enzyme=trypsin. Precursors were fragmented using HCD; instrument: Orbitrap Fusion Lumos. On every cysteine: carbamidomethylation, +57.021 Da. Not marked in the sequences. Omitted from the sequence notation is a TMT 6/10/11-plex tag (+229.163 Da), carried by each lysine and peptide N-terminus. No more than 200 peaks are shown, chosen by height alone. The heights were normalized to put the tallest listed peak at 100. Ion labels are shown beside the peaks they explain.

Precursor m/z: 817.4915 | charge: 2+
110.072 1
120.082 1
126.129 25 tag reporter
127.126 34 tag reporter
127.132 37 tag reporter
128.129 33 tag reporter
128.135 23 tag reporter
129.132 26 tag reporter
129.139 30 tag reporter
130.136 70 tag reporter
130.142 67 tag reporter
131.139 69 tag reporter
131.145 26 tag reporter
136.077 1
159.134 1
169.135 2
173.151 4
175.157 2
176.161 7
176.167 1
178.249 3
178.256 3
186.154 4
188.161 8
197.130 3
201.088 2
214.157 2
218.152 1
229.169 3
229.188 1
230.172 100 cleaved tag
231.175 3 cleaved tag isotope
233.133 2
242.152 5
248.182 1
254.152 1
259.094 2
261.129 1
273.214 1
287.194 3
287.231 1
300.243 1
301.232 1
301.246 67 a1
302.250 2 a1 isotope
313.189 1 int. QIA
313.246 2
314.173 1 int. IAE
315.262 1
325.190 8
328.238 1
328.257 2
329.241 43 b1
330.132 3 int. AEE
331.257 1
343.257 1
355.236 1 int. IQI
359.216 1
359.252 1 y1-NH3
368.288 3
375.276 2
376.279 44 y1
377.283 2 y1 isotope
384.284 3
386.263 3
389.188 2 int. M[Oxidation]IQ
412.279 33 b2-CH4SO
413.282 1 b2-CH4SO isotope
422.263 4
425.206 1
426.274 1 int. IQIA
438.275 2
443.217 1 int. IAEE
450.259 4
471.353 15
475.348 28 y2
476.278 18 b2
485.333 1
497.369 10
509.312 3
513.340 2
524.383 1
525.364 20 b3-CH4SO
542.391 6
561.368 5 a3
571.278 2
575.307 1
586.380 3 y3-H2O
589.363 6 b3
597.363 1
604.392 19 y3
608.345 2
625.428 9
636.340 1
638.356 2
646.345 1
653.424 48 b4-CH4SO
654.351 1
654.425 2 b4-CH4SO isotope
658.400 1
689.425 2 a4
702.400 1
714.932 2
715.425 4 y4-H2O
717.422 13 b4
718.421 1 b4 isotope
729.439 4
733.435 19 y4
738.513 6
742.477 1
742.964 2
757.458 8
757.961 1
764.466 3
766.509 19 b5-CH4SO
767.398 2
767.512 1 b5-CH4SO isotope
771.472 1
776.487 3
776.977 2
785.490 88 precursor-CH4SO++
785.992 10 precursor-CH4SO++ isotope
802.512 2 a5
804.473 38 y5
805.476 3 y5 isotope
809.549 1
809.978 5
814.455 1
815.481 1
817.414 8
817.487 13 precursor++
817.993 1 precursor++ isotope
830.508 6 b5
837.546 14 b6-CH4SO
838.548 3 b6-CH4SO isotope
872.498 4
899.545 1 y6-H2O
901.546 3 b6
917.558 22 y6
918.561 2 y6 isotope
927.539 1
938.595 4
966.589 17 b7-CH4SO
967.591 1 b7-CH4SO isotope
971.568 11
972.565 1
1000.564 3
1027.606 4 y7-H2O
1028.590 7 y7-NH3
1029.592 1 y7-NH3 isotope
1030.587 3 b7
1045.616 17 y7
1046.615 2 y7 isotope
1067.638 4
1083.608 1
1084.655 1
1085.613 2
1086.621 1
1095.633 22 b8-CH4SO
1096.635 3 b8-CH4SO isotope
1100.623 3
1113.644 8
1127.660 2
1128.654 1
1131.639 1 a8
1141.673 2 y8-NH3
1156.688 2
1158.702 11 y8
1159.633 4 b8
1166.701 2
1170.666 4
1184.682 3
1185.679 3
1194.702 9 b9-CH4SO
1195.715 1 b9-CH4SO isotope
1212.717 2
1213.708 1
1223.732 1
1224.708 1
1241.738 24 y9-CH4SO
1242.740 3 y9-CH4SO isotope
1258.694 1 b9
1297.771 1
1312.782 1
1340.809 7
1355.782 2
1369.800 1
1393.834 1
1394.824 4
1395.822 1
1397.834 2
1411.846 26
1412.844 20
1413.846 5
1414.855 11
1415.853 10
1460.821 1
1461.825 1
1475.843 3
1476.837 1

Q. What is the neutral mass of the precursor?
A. (m/z − 1.00728) × 2 = 1632.968 Da.

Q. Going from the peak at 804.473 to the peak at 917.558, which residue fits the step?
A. The gap is 113.085, which matches leucine or isoleucine (L/I), residue mass 113.084.

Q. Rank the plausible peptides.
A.
  VM[Oxidation]IQIAEEVK - almost certain

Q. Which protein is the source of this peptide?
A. Probable glycine dehydrogenase (decarboxylating) subunit 2 (gcvPB, B8FT30), residues 443 to 452.